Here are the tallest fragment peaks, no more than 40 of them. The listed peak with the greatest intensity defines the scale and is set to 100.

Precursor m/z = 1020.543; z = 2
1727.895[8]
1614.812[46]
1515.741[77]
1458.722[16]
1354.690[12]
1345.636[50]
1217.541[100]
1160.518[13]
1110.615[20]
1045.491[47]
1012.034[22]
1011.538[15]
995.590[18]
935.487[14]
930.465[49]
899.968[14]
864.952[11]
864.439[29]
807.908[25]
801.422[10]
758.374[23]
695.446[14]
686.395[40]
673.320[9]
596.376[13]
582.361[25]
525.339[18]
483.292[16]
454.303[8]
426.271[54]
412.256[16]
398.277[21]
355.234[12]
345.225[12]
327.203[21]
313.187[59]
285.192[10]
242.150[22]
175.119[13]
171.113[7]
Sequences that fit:
#1 VAAAIVGLKGDN[+0.9840]EDQNVGIR: 99%
Matched intensity: 91%
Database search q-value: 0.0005
Species: Photorhabdus laumondii
Residues whose order the peaks leave open: V1-A2, Q15-V17, G18-I19
Fragment assignments: [(171.113, "b2"), (175.119, "y1"), (242.150, "b3"), (285.192, "a4"), (313.187, "b4"), (327.203, "int(AAAI)"), (345.225, "y3"), (355.234, "int(AAIV)"), (398.277, "a5"), (426.271, "b5"), (525.339, "b6"), (582.361, "b7"), (673.320, "y12^2"), (686.395, "y6"), (695.446, "b8"), (758.374, "y14^2"), (801.422, "y7"), (807.908, "y15^2"), (899.968, "y17^2"), (930.465, "y8"), (935.487, "y18^2"), (995.590, "b11"), (1011.538, "prec-18^2"), (1012.034, "prec-17^2"), (1045.491, "y9"), (1110.615, "b12"), (1160.518, "y10"), (1217.541, "y11"), (1345.636, "y12"), (1354.690, "b14"), (1458.722, "y13"), (1515.741, "y14"), (1614.812, "y15"), (1727.895, "y16")]

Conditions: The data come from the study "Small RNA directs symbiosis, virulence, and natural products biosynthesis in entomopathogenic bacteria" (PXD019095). The sample was prepared from Photorhabdus laumondii. The digesting enzyme was trypsin. MS instrument: Q Exactive.